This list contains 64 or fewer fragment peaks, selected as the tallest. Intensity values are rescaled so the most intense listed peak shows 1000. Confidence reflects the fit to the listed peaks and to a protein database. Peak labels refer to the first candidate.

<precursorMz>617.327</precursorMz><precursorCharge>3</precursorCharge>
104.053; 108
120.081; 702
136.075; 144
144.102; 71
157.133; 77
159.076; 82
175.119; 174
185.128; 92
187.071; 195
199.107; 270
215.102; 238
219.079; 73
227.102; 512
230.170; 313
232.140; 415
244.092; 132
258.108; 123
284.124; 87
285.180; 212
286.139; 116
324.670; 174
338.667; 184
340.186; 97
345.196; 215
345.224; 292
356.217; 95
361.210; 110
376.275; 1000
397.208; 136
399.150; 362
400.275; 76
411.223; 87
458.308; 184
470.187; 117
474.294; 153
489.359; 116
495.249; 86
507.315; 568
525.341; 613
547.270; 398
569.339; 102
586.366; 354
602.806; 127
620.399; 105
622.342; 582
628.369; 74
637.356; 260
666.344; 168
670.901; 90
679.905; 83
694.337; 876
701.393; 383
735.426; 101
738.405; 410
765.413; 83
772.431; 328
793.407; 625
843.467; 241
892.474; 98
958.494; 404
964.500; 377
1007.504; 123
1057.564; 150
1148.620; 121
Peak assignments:
120.081 imm F
159.076 DA-CO internal
175.119 y1
187.071 DA internal
215.102 VD internal
230.170 intact tag
232.140 y2
244.092 DQ internal
258.108 DAA internal
286.139 VDA internal
345.196 b1
345.224 y3
458.308 y4
547.270 b2
569.339 y5-NH3
586.366 y5
666.344 a3
694.337 b3
701.393 y6
765.413 a4
772.431 y7
793.407 b4
843.467 y8
892.474 b5
958.494 y9
1007.504 b6
1057.564 y10
Top hit: (+229.16)-DW(+15.99)FVVDAADQILGR, probability 90%
Molecular formula: C81[13C]4H129N20[15N]O25
Calculated monoisotopic mass: 1848.9573 Da
Matched intensity: 49%
Protein: Large ribosomal subunit protein uL13 (rplM, A0A6P1ZMX9)
Residues the ladder does not order: none

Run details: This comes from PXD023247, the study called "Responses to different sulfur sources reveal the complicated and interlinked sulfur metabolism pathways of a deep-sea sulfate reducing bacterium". The analysed material came from Oceanidesulfovibrio marinus. The sample: run type: fraction series; strain: CS1; material: cells. Proteins were cut into peptides with trypsin. Spectra were recorded on Q Exactive Plus using HCD fragmentation.